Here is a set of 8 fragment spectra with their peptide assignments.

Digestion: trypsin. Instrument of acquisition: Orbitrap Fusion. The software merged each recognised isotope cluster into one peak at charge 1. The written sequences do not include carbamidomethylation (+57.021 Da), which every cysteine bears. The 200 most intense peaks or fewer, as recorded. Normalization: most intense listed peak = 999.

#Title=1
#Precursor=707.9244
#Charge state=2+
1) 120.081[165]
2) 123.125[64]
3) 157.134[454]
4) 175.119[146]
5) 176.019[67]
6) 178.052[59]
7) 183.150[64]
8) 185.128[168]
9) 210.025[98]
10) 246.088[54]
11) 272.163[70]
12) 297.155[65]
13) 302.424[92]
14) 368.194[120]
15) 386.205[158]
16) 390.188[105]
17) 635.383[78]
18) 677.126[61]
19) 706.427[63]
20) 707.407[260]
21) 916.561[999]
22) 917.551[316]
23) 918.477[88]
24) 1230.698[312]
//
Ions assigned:
- 175.119: y1
- 635.383: y5
- 916.561: y8
- 1230.698: y12
- 185.128: b2
- 386.205: b5
- 368.194: b5-H2O
- 157.134: a2
Proposed peptide: AIGGSLPLAVVVYR
Chance of being right: 90%

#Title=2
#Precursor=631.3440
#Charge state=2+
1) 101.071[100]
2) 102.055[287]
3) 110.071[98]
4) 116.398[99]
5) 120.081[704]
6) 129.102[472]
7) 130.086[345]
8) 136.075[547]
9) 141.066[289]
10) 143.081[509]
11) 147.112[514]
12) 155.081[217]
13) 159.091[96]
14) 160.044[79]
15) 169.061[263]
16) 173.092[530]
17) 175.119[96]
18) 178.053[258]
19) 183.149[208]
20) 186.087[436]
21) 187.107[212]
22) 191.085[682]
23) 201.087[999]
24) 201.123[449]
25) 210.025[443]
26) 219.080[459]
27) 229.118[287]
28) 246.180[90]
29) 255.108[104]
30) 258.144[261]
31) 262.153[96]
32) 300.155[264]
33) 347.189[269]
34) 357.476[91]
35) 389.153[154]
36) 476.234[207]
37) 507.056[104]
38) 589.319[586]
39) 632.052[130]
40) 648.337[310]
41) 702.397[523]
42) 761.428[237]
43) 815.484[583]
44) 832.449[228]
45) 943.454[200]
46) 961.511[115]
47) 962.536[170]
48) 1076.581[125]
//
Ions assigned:
- 147.112: y1
- 347.189: y3
- 476.234: y4
- 589.319: y5
- 702.397: y6
- 815.484: y7
- 962.536: y8
- 1076.581: y10
- 186.087: b2
- 129.102: y1-H2O
- 130.086: y1-NH3
- 258.144: y2-H2O
- 169.061: b2-NH3
- 102.055: imm. E
- 120.081: imm. F
Proposed peptide: ANGGFLILEAEK
Chance of being right: 99%

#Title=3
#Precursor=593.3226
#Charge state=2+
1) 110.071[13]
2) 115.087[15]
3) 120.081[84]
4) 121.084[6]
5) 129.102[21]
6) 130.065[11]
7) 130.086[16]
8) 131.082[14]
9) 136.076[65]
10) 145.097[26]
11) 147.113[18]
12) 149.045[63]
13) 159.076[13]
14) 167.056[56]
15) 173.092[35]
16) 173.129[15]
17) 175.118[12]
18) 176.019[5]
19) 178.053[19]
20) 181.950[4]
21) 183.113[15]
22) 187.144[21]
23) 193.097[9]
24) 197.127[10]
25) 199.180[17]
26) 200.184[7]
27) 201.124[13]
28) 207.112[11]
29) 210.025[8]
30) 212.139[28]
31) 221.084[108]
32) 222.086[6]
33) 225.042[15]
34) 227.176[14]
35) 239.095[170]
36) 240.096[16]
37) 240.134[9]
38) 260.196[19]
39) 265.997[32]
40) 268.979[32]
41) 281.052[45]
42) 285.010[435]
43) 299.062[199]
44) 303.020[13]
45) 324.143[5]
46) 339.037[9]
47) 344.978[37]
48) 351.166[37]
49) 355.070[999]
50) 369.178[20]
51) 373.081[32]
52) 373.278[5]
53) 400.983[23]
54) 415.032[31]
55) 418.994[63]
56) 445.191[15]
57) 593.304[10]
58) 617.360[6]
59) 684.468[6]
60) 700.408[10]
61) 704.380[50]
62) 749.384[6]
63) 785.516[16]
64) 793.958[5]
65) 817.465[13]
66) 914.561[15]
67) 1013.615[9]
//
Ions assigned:
- 147.113: y1
- 260.196: y2
- 373.278: y3
- 704.380: y6
- 817.465: y7
- 369.178: b4
- 129.102: y1-H2O
- 130.086: y1-NH3
- 351.166: b4-H2O
- 240.134: a3
Proposed peptide: [-17.0265]-QGVTLSDELLK
Chance of being right: 90%

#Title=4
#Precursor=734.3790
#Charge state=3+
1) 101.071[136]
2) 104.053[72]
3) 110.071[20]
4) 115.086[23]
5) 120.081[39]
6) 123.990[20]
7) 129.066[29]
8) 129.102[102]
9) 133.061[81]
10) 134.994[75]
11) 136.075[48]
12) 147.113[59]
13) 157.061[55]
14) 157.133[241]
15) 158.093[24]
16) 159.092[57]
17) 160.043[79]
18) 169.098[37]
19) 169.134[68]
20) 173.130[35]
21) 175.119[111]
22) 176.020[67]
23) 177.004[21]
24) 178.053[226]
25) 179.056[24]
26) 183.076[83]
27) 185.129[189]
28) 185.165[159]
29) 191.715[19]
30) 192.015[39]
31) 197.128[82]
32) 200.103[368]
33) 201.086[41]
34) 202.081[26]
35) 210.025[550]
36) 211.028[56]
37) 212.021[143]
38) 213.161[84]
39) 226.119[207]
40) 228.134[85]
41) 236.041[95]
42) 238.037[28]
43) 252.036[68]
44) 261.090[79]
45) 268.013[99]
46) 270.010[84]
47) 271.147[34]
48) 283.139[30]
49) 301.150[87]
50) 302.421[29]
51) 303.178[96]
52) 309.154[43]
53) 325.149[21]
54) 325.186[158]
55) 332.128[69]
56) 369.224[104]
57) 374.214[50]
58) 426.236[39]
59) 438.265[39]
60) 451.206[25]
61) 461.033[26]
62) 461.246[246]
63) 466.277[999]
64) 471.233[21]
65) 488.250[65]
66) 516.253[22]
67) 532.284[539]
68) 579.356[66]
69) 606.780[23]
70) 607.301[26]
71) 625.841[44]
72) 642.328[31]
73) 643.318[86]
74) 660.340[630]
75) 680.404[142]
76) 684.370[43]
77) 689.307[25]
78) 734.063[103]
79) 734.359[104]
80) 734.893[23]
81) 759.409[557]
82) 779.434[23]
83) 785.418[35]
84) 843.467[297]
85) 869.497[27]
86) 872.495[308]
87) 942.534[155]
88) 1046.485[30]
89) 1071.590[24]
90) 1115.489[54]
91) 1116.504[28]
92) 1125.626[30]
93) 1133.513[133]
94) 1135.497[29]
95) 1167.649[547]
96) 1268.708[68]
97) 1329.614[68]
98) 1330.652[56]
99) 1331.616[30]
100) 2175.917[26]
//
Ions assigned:
- 175.119: y1
- 303.178: y3
- 374.214: y4
- 461.246: y5
- 532.284: y6
- 660.340: y7
- 759.409: y8
- 872.495: y9
- 185.129: b2
- 516.253: b5
- 1046.485: b10
- 1133.513: b11
- 158.093: y1-NH3
- 642.328: y7-H2O
- 643.318: y7-NH3
- 606.780: b12-H2O²⁺
- 157.133: a2
- 488.250: a5
- 200.103: internal AGA
- 332.128: internal MEA
- 101.071: imm. Q
- 104.053: imm. M
Proposed peptide: AIMEAADKTDSPVIVQASAGAR
Chance of being right: 99%

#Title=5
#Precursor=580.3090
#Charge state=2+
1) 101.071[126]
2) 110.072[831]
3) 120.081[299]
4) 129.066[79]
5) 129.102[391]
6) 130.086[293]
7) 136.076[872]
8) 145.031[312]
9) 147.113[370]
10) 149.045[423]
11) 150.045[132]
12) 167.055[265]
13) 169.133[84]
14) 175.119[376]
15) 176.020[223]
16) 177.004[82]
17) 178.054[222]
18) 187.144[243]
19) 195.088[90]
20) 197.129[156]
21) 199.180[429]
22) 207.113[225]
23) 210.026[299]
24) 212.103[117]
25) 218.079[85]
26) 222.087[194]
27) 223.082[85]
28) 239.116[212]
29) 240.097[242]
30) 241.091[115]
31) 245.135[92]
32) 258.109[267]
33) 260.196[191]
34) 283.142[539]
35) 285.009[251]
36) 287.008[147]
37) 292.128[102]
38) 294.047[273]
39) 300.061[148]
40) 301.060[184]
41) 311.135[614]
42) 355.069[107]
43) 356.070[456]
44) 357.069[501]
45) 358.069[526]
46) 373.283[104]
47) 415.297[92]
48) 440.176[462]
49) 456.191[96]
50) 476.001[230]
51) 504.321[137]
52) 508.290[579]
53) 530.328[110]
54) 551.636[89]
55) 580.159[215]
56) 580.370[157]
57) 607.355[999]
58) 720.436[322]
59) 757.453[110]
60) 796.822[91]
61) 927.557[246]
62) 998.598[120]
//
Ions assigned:
- 175.119: y1
- 508.290: y4
- 607.355: y5
- 720.436: y6
- 240.097: b3
- 311.135: b4
- 440.176: b5
- 222.087: b3-H2O
- 212.103: a3
- 283.142: a4
- 258.109: internal GAE
- 101.071: imm. Q
- 120.081: imm. F
Proposed peptide: [-17.0265]-QAGAEIVSFVR
Chance of being right: 99%

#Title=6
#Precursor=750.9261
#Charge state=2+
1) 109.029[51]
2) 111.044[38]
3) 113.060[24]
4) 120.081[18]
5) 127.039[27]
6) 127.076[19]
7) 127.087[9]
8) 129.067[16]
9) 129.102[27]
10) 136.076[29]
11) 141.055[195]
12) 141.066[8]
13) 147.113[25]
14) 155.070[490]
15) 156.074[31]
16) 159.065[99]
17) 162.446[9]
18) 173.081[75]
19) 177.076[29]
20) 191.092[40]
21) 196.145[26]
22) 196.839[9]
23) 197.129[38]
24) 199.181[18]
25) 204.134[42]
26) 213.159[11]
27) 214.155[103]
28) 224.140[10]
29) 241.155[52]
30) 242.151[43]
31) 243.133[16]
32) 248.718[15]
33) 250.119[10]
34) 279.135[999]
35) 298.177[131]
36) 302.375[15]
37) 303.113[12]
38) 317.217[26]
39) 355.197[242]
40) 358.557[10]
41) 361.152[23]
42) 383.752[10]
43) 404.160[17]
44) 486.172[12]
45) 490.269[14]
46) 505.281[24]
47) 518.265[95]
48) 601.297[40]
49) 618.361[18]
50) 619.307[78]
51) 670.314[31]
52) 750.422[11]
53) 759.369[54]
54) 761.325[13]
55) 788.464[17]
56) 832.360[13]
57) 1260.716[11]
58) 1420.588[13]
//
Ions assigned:
- 147.113: y1
- 204.134: y2
- 317.217: y3
- 505.281: y5
- 618.361: y6
- 788.464: y8
- 242.151: b2
- 129.102: y1-H2O
- 224.140: b2-H2O
- 214.155: a2
Proposed peptide: QILEQTGLLGMIGK
Chance of being right: 90%

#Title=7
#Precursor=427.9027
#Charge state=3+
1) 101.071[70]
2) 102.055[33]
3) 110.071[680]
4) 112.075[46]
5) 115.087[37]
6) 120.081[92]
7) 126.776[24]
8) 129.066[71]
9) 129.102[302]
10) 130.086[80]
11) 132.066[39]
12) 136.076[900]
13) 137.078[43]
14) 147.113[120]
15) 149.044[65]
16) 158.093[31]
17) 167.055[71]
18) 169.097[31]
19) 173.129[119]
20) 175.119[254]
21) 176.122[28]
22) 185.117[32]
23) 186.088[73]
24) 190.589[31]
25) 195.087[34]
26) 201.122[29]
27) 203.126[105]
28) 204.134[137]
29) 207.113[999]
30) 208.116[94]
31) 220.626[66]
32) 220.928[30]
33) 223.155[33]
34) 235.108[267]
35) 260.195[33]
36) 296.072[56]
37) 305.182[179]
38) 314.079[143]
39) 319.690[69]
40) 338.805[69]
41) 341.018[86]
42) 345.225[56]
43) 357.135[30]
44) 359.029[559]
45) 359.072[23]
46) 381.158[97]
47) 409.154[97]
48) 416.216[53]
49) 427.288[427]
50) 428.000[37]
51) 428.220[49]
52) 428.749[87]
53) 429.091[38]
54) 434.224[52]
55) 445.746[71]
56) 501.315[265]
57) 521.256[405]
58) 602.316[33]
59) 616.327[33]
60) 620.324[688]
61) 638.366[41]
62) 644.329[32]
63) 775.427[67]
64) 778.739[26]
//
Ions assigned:
- 175.119: y1
- 345.225: y3
- 501.315: y5
- 638.366: y6
- 319.690: y6²⁺
- 775.427: y7
- 129.066: b2
- 186.088: b3
- 644.329: b7
- 101.071: a2
- 158.093: a3
- 616.327: a7
- 110.071: imm. H
- 176.122: y1 13C
Proposed peptide: AGGAHLHHGVVAR
Chance of being right: 99%

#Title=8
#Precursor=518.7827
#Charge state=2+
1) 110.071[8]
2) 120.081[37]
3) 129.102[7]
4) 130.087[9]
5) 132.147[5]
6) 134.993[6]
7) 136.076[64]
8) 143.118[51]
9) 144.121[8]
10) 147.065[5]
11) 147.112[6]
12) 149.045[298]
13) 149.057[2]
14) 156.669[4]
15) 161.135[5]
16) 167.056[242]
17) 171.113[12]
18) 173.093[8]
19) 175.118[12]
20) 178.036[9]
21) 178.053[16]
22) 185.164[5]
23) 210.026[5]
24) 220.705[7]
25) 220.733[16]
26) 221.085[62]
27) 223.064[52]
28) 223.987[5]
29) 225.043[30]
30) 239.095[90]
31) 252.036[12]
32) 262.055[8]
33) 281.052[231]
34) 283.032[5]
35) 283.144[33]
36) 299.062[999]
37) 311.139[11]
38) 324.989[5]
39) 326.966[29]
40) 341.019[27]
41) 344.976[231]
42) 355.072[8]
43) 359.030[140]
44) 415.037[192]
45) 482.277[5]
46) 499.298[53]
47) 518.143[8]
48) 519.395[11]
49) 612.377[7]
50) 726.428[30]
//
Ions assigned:
- 175.118: y1
- 499.298: y4
- 612.377: y5
- 726.428: y6
- 311.139: b2
- 482.277: y4-NH3
- 283.144: a2
- 120.081: imm. F
- 136.076: imm. Y
Proposed peptide: YFNLPLNR
Chance of being right: 90%